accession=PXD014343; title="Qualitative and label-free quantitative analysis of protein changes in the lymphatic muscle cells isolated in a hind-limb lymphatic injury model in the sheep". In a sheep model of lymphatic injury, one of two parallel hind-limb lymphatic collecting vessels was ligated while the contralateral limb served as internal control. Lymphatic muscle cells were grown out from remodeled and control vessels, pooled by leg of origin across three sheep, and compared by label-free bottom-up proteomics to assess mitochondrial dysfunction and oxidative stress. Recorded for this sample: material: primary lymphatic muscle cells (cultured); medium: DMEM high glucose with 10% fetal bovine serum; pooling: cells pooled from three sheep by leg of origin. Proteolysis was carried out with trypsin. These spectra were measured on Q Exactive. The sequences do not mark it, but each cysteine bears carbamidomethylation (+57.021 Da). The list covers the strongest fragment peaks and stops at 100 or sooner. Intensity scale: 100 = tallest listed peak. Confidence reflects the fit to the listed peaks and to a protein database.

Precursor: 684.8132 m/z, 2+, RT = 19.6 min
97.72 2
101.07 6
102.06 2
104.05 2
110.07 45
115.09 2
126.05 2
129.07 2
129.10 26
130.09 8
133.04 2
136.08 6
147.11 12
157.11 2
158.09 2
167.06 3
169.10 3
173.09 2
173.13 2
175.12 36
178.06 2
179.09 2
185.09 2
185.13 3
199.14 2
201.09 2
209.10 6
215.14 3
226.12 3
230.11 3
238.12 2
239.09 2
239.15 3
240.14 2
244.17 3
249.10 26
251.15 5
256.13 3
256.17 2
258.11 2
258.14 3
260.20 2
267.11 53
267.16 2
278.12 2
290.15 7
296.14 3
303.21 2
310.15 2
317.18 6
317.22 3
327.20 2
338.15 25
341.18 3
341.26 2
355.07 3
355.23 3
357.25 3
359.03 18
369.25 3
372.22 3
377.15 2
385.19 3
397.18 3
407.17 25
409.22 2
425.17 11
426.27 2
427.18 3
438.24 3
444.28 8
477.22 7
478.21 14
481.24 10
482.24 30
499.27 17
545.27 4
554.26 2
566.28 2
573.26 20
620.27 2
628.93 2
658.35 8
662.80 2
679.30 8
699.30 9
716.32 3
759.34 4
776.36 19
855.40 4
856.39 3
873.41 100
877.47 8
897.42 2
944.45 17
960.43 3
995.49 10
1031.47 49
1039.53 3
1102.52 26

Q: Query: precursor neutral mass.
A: 1367.612 Da = 2 × (m/z − 1.00728).

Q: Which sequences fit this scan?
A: [Acetyl]-SHASAPPPYEDR - 99%

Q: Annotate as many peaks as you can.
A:
* 102.06 = a1
* 110.07 = H immonium
* 136.08 = Y immonium
* 157.11 = y1-18
* 158.09 = y1-17
* 169.10 = internal AP
* 175.12 = y1
* 209.10 = internal HA
* 230.11 = internal ASA
* 238.12 = internal SAP-18
* 249.10 = b2-18
* 256.13 = internal SAP
* 267.11 = b2
* 278.12 = internal HAS-18
* 290.15 = y2
* 296.14 = internal HAS
* 310.15 = a3
* 338.15 = b3
* 397.18 = a4
* 407.17 = b4-18
* 425.17 = b4
* 478.21 = b5-18
* 679.30 = y5
* 699.30 = internal PPPYED
* 776.36 = y6
* 855.40 = y7-18
* 856.39 = y7-17
* 873.41 = y7
* 944.45 = y8
* 1031.47 = y9
* 1102.52 = y10

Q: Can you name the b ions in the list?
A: b2, b3 and b4.